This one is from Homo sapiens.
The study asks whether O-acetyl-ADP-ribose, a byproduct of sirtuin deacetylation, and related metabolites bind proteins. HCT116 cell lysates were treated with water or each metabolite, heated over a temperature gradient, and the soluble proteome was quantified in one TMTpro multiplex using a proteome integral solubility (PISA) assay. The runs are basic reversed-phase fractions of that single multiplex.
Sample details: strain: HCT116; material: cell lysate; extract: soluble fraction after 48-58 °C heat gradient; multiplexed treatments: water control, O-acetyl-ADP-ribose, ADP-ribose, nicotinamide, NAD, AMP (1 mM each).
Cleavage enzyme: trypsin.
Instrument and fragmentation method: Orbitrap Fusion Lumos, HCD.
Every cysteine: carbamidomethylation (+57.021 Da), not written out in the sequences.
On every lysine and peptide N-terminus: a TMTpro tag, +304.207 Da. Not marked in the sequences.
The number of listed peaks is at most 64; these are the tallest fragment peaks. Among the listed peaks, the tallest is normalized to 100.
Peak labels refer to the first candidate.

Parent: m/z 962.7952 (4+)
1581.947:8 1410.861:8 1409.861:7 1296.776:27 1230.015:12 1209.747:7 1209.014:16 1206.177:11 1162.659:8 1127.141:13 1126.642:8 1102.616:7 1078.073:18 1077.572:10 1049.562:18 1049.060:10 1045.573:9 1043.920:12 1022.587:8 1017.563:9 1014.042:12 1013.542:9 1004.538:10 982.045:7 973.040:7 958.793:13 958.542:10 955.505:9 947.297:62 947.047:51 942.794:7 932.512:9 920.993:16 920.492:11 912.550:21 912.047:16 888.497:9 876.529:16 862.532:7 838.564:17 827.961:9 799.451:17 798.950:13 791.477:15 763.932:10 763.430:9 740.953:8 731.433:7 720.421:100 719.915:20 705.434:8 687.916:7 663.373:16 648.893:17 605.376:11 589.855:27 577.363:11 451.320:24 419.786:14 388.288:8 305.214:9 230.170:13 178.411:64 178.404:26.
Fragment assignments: 451.32 (y1 +K); 720.42 (y4 +PGD); 1209.75 (y6 +GK); 605.38 (y6++); 1296.78 (y7 +S); 648.89 (y7++); 1409.86 (y8 +I); 705.43 (y8++); 740.95 (y9++ +A); 1581.95 (y10 +T); 791.48 (y10++); 876.53 (y12++ +GI); 912.05 (y13++ +A); 1126.64 (y18++); 838.56 (b2 +TK); 419.79 (b2++); 589.86 (b5++ +PQD); 663.37 (b6++ +M[Oxidation]); 719.92 (b7++ +I); 763.43 (b8++ +S); 798.95 (b9++ +A); 920.49 (b12++ +GGE); 1013.54 (b14++ +SV); 1049.06 (b15++ +A); 1077.57 (b16++ +G); 1004.54 (b14-H2O++); 958.54 (parent-NH3++++); 577.36 (int SGK); 305.21 (cleaved tag); 763.93 (b8++ M+1); 799.45 (b9++ M+1); 912.55 (y13++ M+1); 920.99 (b12++ M+1); 958.79 (parent-NH3++++ M+1); 1014.04 (b14++ M+1); 1049.56 (b15++ M+1); 1078.07 (b16++ M+1); 1127.14 (y18++ M+1); 1410.86 (y8 M+1)
Rank 1: TKPQDM[Oxidation]ISAGGESVAGITAISGKPGDK
Confidence in the match: very strong
Also possible: -
Modified residues: oxidation on M6
Precursor error: +0.3 ppm
Explained intensity: 61%
Cleavages seen: 17 of 26
Protein: Calpastatin (CAST, P20810)
Position in protein: 101-127
Protein's organism: Homo sapiens
Residues whose order the peaks leave open: T1-K2, P3-D5, G10-E12, S13-V14, G22-K23, P24-D26